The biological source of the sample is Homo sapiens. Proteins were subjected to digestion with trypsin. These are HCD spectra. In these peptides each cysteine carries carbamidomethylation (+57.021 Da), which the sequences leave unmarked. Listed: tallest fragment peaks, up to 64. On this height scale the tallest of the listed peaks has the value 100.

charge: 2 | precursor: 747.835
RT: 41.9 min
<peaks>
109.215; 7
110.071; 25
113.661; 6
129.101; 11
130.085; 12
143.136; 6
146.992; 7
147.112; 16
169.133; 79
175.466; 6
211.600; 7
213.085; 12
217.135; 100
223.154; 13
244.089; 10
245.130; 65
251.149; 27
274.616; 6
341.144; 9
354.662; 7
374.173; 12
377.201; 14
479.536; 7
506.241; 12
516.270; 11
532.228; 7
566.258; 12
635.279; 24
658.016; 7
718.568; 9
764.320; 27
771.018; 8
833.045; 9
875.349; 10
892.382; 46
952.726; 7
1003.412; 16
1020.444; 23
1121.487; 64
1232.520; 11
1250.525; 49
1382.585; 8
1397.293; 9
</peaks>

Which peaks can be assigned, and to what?
129.101 y1-H2O
130.085 y1-NH3
147.112 y1
217.135 a2
245.130 b2
374.173 b3
377.201 y3
506.241 y4
635.279 y5
764.320 y6
875.349 y7-NH3
892.382 y7
1003.412 y8-NH3
1020.444 y8
1121.487 y9
1232.520 y10-H2O
1250.525 y10

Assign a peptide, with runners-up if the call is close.
#1 LMETQQEEETEK 99%

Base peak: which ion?
m/z 217.135 corresponds to a2, i.e. the first 2 residues (LM), charge 1+, minus CO.

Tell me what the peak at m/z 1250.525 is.
The peak at m/z 1250.525 belongs to y10, i.e. the last 10 residues (ETQQEEETEK), charge 1+.

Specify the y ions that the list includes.
y1, y3, y4, y5, y6, y7, y8, y9 and y10.